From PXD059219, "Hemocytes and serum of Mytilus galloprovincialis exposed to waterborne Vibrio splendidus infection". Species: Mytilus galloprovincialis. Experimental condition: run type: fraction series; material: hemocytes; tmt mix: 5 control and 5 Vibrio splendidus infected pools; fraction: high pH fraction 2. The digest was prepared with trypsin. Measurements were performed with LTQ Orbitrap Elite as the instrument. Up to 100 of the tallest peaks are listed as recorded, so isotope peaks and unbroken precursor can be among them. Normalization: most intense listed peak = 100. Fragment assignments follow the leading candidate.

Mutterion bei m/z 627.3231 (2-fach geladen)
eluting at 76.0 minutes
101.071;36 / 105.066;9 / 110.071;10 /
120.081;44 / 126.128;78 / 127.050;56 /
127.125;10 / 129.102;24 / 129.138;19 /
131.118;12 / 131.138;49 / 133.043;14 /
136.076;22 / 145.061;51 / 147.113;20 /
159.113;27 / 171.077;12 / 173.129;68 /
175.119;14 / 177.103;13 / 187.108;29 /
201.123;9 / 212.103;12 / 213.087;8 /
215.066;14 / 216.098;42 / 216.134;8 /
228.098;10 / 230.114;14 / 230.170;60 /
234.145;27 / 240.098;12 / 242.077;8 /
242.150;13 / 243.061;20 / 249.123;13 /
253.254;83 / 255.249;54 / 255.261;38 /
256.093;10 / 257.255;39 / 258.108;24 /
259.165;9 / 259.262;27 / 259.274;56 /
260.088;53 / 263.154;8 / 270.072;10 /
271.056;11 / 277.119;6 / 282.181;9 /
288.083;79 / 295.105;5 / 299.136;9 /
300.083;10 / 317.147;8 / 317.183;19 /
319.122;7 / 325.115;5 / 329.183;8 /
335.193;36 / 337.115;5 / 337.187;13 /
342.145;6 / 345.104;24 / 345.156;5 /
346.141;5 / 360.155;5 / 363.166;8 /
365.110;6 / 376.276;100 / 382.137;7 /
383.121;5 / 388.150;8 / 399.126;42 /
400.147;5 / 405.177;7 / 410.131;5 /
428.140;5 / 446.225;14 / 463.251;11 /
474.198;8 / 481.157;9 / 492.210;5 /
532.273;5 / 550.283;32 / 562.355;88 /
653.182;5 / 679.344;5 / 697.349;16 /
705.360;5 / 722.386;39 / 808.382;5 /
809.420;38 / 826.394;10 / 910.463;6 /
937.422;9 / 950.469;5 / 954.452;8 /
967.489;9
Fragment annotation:
* 101.071 = imm(Q)
* 120.081 = imm(F)
* 129.102 = y1-H2O
* 147.113 = y1
* 159.113 = a2
* 187.108 = b2
* 216.134 = y2-H2O
* 234.145 = y2
* 282.181 = b3-H2O
* 317.183 = y3-H2O
* 335.193 = y3
* 446.225 = y4-NH3
* 463.251 = y4
* 532.273 = y5-H2O
* 550.283 = y5
* 679.344 = y6-H2O
* 697.349 = y6
* 808.382 = y7-H2O
* 826.394 = y7
* 937.422 = y8-NH3
* 954.452 = y8
Suggested sequence: VSLQEFSQTSK (prob. 99%)
Mods: none | Molecular formula: C54H88N14O20 | Theoretical neutral mass: 1252.6299 Da | Precursor error: +1.4 ppm | Explained intensity: 19% | Cleavages seen: 9 of 10 | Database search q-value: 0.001 | Species: Mytilus galloprovincialis | Residues whose order the peaks leave open: V1-S2